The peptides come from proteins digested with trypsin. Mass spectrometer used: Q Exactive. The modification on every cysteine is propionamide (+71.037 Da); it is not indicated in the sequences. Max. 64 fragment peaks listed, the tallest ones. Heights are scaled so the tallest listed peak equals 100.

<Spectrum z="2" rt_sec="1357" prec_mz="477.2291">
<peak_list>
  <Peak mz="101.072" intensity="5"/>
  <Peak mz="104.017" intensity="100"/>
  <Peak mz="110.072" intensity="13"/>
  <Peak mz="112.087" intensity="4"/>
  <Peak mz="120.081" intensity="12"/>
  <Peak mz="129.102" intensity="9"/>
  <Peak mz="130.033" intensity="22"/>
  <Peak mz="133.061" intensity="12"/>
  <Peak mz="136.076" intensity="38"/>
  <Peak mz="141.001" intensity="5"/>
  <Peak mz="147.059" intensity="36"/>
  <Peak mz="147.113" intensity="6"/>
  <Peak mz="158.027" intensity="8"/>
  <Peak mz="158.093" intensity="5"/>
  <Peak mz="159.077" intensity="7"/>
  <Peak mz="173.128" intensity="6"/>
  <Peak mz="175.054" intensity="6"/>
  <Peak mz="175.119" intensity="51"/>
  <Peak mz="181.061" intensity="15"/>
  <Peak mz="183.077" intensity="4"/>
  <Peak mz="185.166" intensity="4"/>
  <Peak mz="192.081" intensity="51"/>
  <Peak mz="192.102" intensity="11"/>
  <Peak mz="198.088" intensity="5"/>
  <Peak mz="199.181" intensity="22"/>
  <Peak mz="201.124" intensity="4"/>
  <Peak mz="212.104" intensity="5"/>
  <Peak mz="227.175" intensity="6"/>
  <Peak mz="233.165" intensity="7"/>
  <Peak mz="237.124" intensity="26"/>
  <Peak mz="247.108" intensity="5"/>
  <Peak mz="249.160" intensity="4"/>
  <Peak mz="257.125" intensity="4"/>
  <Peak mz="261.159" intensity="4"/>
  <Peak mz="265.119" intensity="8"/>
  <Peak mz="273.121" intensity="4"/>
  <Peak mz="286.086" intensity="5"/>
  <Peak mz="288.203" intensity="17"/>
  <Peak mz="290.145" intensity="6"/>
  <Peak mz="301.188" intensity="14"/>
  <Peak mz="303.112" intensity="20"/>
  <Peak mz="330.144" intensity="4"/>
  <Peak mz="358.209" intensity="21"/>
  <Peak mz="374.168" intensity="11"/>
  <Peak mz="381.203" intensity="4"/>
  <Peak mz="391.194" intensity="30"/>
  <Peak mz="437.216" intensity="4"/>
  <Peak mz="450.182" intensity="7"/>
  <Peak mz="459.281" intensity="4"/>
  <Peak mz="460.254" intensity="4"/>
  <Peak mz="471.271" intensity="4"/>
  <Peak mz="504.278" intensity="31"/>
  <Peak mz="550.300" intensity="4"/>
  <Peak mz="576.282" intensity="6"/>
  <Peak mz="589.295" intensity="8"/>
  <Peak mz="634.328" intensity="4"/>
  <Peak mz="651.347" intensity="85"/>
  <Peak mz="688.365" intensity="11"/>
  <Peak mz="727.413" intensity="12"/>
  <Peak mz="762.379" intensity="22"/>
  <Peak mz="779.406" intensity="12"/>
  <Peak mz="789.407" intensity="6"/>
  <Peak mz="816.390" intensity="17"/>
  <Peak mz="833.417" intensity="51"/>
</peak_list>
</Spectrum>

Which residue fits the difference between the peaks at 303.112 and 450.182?
Gap of 147.070 observed, consistent with residue mass 147.068 for phenylalanine (F).

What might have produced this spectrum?
1) CQFITN[Deamidated]R | high, 99%

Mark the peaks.
175.119 y1, 290.145 y2, 391.194 y3, 504.278 y4, 651.347 y5, 779.406 y6, 303.112 b2, 450.182 b3, 158.093 y1-NH3, 273.121 y2-NH3, 374.168 y3-NH3, 762.379 y6-NH3, 381.203 y6-H2O^2+, 286.086 b2-NH3, 147.059 a1, 101.072 imm(Q), 112.087 imm(R-NH3), 120.081 imm(F)

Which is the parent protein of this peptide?
Peroxidase (PIB30_011789, A0ABU6R4S4, Stylosanthes scabra), residues 209 to 215; it is shared, with other genes numbering 1.